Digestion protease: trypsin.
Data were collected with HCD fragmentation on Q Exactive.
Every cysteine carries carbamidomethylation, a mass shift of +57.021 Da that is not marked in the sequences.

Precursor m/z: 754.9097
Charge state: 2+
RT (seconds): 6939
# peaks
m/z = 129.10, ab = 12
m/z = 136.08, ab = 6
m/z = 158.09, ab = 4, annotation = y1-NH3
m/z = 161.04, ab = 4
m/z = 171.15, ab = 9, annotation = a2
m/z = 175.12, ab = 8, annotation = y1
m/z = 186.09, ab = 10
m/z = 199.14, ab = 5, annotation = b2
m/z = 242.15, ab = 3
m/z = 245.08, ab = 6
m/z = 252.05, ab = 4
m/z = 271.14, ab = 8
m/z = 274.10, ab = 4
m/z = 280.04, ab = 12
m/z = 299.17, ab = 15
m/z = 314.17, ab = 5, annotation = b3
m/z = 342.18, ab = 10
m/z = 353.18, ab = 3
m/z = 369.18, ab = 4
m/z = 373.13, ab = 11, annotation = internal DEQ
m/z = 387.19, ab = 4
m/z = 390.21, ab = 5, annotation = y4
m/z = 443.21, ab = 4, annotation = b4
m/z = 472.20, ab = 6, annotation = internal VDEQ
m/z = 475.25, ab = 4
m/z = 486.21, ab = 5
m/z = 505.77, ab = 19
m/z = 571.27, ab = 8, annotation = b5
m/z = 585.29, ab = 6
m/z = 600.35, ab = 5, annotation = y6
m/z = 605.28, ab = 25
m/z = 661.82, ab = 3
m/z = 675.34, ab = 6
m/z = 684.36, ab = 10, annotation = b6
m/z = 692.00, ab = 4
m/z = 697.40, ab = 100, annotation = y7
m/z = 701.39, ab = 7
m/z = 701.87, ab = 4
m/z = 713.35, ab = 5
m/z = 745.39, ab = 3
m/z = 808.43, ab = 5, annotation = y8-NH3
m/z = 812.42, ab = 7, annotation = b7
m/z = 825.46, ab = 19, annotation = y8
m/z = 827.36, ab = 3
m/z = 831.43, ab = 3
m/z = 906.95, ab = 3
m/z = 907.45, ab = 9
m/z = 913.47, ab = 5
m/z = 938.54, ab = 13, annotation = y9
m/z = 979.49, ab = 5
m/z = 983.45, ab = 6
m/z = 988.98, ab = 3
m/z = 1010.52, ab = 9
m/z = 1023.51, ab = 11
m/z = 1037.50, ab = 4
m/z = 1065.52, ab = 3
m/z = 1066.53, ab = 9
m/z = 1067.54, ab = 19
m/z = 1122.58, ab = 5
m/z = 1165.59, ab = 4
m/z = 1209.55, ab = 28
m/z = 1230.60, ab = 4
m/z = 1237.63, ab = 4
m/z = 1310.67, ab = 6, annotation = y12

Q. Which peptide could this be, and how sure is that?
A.
1. VVDEQLQPPLGTGR (high)

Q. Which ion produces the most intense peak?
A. Ion: y7. m/z: 697.40. Corresponds to the last 7 residues (PPLGTGR), charge 1+.